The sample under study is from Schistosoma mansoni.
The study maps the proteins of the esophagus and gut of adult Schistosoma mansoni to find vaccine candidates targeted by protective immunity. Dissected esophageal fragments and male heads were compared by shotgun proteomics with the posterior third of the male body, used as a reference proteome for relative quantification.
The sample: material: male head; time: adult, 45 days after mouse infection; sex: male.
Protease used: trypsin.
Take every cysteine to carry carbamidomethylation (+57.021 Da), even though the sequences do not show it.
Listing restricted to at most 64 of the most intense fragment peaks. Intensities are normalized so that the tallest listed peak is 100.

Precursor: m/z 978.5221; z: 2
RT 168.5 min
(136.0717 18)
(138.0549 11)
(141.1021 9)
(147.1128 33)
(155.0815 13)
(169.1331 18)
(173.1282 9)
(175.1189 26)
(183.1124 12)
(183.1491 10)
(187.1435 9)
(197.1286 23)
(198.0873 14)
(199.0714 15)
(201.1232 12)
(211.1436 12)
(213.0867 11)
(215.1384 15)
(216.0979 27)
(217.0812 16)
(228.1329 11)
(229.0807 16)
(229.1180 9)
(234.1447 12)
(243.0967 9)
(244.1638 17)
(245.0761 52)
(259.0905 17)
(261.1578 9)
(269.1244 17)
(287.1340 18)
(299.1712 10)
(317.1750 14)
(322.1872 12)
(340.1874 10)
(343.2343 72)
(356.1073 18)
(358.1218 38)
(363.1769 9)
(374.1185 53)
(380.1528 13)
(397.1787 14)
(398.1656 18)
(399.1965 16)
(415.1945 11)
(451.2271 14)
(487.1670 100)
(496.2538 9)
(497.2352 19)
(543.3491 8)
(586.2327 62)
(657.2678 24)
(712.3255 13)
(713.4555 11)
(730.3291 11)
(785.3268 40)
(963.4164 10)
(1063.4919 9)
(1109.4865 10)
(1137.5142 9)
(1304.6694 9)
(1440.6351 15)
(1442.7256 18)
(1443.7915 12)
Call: QASQVSEVDWLGISIPVK
Estimated confidence: more likely than not
Next best: QSAQVSEVDWLGISIPVK, less likely
Identified fragments for the first candidate: 147.1128 -> y1; 269.1244 -> b3-H2O; 287.1340 -> b3; 343.2343 -> y3; 397.1787 -> b4-H2O; 398.1656 -> b4-NH3; 415.1945 -> b4; 496.2538 -> b5-H2O; 497.2352 -> b5-NH3; 543.3491 -> y5; 712.3255 -> b7-H2O; 713.4555 -> y7; 730.3291 -> b7